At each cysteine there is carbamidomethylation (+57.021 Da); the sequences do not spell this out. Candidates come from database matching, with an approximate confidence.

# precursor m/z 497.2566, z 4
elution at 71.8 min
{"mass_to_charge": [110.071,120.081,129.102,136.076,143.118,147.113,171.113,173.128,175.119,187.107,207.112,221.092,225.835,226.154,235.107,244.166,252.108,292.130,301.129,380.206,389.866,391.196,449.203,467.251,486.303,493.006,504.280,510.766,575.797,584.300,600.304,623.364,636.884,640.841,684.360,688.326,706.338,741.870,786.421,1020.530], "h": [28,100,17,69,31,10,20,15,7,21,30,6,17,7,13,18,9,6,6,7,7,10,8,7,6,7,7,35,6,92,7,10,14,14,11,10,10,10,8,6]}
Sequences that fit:
- VAYGIDSLFSFYHNKPK	99%
Mods: none; Monoisotopic mass: 1985.0047 Da; From protein: Actin-related protein 5 (ACTR5, Q9H9F9); Organism: Homo sapiens; Stretches of unproven order: V1-A2, Y3-G4, N14-K15
Assignments:
ion	m/z
imm. H	110.071
imm. F	120.081
y1-H2O	129.102
imm. Y	136.076
a2	143.118
y1	147.113
b2	171.113
internal-AY-CO	207.112
internal-YG	221.092
y2-H2O	226.154
internal-AY	235.107
y2	244.166
internal-HN	252.108
internal-AYG	292.130
internal-YH	301.129
internal-HNK	380.206
y9+++	389.866
b4	391.196
internal-YGID	449.203
y7++	467.251
y4	486.303
p-NH3++++	493.006
b5	504.280
y8++	510.766
y9++	584.300
y5	623.364
y10++	640.841
y11++	684.360
b7-H2O	688.326
b7	706.338
y12++	741.870
y6	786.421
y8	1020.530

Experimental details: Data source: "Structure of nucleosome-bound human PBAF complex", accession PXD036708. Sampled organism(s): Homo sapiens. Conditions of this sample: strain: Expi293F; material: purified recombinant PBAF complex bound to acetylated nucleosome; treatment: DSS cross-linking with ADP-BeF3. The protease used was trypsin. MS2 spectra: HCD, acquired on Q Exactive.